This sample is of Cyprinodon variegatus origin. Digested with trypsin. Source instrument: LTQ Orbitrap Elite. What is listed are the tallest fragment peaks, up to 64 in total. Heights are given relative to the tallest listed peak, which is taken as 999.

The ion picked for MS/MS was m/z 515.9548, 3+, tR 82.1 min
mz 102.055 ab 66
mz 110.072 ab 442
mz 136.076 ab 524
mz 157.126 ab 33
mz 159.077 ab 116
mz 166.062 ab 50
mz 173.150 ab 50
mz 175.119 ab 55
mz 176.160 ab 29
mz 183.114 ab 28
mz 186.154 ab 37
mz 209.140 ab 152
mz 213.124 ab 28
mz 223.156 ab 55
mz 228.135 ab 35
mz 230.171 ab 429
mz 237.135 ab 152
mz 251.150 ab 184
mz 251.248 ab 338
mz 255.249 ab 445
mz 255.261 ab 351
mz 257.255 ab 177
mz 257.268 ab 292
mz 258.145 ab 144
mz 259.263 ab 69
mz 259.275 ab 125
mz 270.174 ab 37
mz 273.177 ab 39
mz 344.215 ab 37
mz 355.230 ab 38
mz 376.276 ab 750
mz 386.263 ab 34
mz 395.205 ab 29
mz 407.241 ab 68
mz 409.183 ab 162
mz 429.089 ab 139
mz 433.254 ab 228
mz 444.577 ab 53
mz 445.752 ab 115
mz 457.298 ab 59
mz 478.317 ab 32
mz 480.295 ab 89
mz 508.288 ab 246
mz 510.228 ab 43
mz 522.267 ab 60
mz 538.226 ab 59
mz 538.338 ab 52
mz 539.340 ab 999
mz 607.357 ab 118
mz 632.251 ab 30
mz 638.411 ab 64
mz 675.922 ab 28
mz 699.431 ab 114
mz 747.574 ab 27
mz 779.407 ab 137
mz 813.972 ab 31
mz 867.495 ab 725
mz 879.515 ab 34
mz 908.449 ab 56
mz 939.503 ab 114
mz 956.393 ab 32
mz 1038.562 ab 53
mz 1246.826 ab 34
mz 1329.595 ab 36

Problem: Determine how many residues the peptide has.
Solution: It has 12 residues.

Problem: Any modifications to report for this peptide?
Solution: Yes - a TMT 6/10/11-plex tag on K12.

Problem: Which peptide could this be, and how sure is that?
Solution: TGVIHVGDEVYK(+229.16)
Certainty: 99%

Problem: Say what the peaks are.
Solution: imm(E) (102.06) | imm(H) (110.07) | imm(Y) (136.08) | b(2) (159.08) | int HV-CO (209.14) | int IH-CO (223.16) | whole tag (230.17) | int HV (237.14) | int IH (251.15) | b(3) (258.15) | y(2)(2+) (270.17) | y(1) (376.28) | int GVIH (407.24) | int HVGD (409.18) | a(5) (480.30) | b(5) (508.29) | y(2) (539.34) | b(6) (607.36) | y(3) (638.41) | b(8) (779.41) | b(9) (908.45) | y(6) (939.50) | y(7) (1038.56)

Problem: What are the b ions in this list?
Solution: b2, b3, b5, b6, b8 and b9.